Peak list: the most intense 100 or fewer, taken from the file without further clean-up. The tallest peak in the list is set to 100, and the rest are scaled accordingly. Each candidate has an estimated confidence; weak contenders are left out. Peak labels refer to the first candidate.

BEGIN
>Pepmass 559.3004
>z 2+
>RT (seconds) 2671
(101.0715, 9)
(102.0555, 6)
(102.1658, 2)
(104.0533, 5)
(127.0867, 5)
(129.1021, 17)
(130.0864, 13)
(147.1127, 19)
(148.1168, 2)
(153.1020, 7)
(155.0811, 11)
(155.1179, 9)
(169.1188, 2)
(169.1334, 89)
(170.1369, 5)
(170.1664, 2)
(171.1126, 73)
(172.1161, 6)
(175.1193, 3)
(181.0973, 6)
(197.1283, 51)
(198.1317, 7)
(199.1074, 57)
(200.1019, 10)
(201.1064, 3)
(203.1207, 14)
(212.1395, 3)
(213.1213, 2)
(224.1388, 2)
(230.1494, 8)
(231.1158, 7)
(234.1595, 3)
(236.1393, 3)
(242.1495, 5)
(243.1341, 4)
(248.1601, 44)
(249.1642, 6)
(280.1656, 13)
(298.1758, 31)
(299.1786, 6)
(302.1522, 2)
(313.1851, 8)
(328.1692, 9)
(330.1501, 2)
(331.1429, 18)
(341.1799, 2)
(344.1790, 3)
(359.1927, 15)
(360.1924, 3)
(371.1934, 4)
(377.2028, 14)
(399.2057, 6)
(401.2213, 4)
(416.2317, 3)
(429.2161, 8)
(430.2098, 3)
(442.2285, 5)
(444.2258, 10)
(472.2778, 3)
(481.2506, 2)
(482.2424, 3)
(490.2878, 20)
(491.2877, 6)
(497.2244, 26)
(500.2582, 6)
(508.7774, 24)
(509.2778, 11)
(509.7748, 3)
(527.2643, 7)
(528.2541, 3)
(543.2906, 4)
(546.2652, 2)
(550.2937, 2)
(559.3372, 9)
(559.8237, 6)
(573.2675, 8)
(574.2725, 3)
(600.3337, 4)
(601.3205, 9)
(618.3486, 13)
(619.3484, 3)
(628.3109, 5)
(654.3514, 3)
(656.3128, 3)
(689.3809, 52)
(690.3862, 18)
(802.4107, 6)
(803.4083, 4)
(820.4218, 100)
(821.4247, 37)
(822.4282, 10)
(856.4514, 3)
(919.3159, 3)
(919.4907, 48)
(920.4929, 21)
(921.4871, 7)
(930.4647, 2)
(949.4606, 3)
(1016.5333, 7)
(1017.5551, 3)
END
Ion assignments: 820.4218 y7; 169.1334 internal PV-CO; 171.1126 a2; 199.1074 b2; 689.3809 y6; 197.1283 internal PV; 919.4907 y8; 248.1601 y2; 821.4247 y7 M+1; 298.1758 b3; 508.7774 y9++; 920.4929 y8 M+1; 490.2878 y4; 147.1127 y1; 690.3862 y6 M+1; 331.1429 internal MAQ; 129.1021 y1-H2O; 359.1927 y3-H2O; 203.1207 internal VM-CO; 377.2028 y3; 130.0864 y1-NH3; 280.1656 b3-H2O; 618.3486 y5; 509.2778 y9++ M+1; 444.2258 internal MAQL; 822.4282 y7 M+2; 200.1019 internal AQ; 101.0715 Q immonium; 601.3205 y5-NH3; 328.1692 internal PVM; 313.1851 internal AQL; 429.2161 b4; 230.1494 y2-H2O; 231.1158 internal VM; 198.1317 internal PV M+1; 527.2643 internal PVMAQ; 299.1786 b3 M+1; 172.1161 a2 M+1; 181.0973 b2-H2O; 500.2582 b5; 249.1642 y2 M+1; 802.4107 y7-H2O; 102.0555 E immonium; 399.2057 internal PVMA; 491.2877 y4 M+1; 442.2285 internal AQLE; 242.1495 internal QL; 104.0533 M immonium; 170.1369 internal PV-CO M+1; 628.3109 b6; 243.1341 internal LE; 600.3337 y5-H2O; 371.1934 internal QLE; 401.2213 a4; 803.4083 y7-H2O M+1; 430.2098 internal VMAQ; 201.1064 internal AQ M+1; 360.1924 y3-H2O M+1; 619.3484 y5 M+1; 344.1790 internal LET; 509.7748 y9++ M+2; 482.2424 b5-H2O; 472.2778 y4-H2O; 148.1168 y1 M+1; 302.1522 internal VMA; 550.2937 parent-H2O++
Call: TPVMAQLETK, probability 99%
Modified residues: none; Chemical formula: C48H84N12O16S; Calculated mass: 1116.5849 Da; Precursor mass error: +1.2 ppm; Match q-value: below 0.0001; Protein match: EF-hand domain-containing protein (CHLRE_10g466650v5, A8I1S7); Protein positions: 34-43; Protein's organism: Chlamydomonas reinhardtii; Order not fixed by the main ion series: none

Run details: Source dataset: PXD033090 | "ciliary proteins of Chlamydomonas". The material is from Chlamydomonas reinhardtii. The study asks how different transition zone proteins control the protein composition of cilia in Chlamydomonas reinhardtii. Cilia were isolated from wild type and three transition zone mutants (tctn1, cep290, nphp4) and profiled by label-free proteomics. Sample conditions: strain: 21gr (CC-1690, mt+); genotype: wild type; material: cilia. Digestion was done with trypsin. Spectra were acquired by HCD fragmentation; the instrument was Q Exactive HF.